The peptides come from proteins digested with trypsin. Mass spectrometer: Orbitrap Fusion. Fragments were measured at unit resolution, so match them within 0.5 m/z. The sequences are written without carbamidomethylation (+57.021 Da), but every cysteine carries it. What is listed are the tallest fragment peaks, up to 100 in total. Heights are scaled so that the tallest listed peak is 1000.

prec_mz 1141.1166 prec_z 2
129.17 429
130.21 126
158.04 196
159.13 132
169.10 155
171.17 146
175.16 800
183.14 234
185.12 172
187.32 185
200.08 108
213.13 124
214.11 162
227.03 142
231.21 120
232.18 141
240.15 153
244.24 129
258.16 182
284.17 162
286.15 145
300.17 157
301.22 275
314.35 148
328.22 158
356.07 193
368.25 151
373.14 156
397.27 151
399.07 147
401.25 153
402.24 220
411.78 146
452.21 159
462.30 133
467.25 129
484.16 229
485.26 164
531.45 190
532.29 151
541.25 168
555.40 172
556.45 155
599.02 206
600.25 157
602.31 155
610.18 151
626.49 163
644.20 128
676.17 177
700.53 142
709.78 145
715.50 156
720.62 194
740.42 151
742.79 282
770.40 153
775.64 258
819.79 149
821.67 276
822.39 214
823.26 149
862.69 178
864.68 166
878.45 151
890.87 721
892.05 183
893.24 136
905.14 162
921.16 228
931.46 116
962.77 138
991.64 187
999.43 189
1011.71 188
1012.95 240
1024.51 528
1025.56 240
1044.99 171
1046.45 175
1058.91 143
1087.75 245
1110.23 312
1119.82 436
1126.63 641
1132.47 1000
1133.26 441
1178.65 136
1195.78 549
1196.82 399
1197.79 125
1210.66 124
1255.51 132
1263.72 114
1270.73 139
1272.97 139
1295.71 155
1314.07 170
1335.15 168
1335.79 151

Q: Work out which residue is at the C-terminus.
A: Arginine, R.

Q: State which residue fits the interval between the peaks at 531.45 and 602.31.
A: The gap comes to 70.86. The residue that fits is alanine (A), residue mass 71.04.

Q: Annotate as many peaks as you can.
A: y(1)-17 = 158.04; y(1) = 175.16; a(3) = 244.24; b(4) = 373.14; y(4)-17 = 401.25; b(5)-18 = 484.16; y(5) = 531.45; b(6)-18 = 555.40; y(6) = 602.31; b(7) = 644.20; y(19)^2+ = 890.87; y(11) = 1011.71; parent-18^2+ = 1132.47; y(13) = 1195.78; y(13) M+1 = 1196.82; b(13) = 1270.73

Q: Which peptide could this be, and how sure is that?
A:
* SALTEAASAQRPSPAVAAALSGVR	99%

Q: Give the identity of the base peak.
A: m/z 1132.47 is identified as parent-18^2+, representing the whole peptide after loss of water.

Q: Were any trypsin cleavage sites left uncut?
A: The peptide contains none.

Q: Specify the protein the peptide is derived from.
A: FHA domain containing protein (MSMEI_1595, I7FGU0), residues 56 to 79.

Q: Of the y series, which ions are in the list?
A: y1, y5, y6, y11, y13 and y19.